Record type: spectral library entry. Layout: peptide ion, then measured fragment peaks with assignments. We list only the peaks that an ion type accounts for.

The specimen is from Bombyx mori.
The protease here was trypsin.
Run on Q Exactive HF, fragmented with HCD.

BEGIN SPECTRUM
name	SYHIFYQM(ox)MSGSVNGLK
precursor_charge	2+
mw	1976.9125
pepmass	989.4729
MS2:
120.0814[183] (imm F)
129.1029[352] (y1-H2O+)
130.0869[142] (y1-NH3+)
136.0764[383] (imm Y)
147.1135[222] (y1+)
223.1091[55] (a2+)
223.1566[158] (internal HI-CO)
251.1516[143] (internal HI)
317.2199[83] (y3+)
370.1526[243] (b3-H2O+)
388.1634[999] (b3+)
431.2635[114] (y4+)
473.2526[64] (a4+)
501.2480[320] (b4+)
648.3180[163] (b5+)
674.3885[77] (y7+)
761.4207[102] (y8+)
811.3820[89] (b6+)
864.4218[100] (y15++)
892.4636[77] (y9+)
939.4430[74] (b7+)
957.4698[105] (precursor-CH4SO++)
975.5023[85] (y10-CH4SO+)
980.4701[49] (precursor-H2O++)
980.9597[91] (precursor-NH3++)
1039.4989[59] (y10+)
1103.5590[66] (y11-CH4SO+)
1167.5577[61] (y11+)
1266.6240[107] (y12-CH4SO+)
1330.6189[90] (y12+)
1413.6909[172] (y13-CH4SO+)
1477.6885[133] (y13+)
1526.7755[50] (y14-CH4SO+)
END SPECTRUM
Reliability: 95%

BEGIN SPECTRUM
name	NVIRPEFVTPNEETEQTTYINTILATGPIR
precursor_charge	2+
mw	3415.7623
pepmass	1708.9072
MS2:
120.0811[45] (imm F)
136.0759[78] (imm Y)
157.1087[43] (y1-H2O+)
175.1193[283] (y1+)
186.1241[73] (a2+)
214.1191[57] (b2+)
368.2293[52] (y3-NH3+)
385.2562[30] (y3+)
425.2514[73] (y4-NH3+)
442.2787[73] (y4+)
483.3042[156] (b4+)
526.3000[54] (y5-NH3+)
543.3260[36] (y5+)
597.3365[39] (y6-NH3+)
614.3618[49] (y6+)
709.3994[153] (b6+)
727.4523[47] (y7+)
955.5478[50] (b8+)
1038.6044[32] (y10-NH3+)
1039.5747[29] (b9-NH3+)
1055.6187[40] (y10+)
1056.5923[80] (b9+)
1396.7329[98] (b12+)
1432.8098[35] (y13+)
1525.7637[81] (b13+)
1661.9219[93] (y15+)
1700.3883[999] (precursor-NH3++)
1755.8511[82] (b15+)
1892.0160[71] (y17+)
2021.0660[60] (y18+)
2361.1902[58] (y21+)
END SPECTRUM
Reliability: 99%

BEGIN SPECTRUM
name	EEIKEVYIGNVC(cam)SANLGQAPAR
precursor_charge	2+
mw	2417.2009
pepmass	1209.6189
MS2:
136.0759[212] (imm Y)
175.1192[348] (y1+)
259.0932[294] (b2+)
343.2095[182] (y3+)
599.3274[130] (y6+)
611.3051[205] (b5-H2O+)
629.3147[269] (b5+)
728.3843[220] (b6+)
891.4487[119] (b7+)
984.5289[107] (y10+)
1004.5373[107] (b8+)
1144.5577[346] (y11+)
1200.6130[194] (precursor-H2O++)
1243.6322[146] (y12+)
1357.6721[191] (y13+)
1414.6893[999] (y14+)
1527.7743[440] (y15+)
1690.8370[641] (y16+)
1789.9056[236] (y17+)
1918.9496[183] (y18+)
END SPECTRUM
Reliability: 99%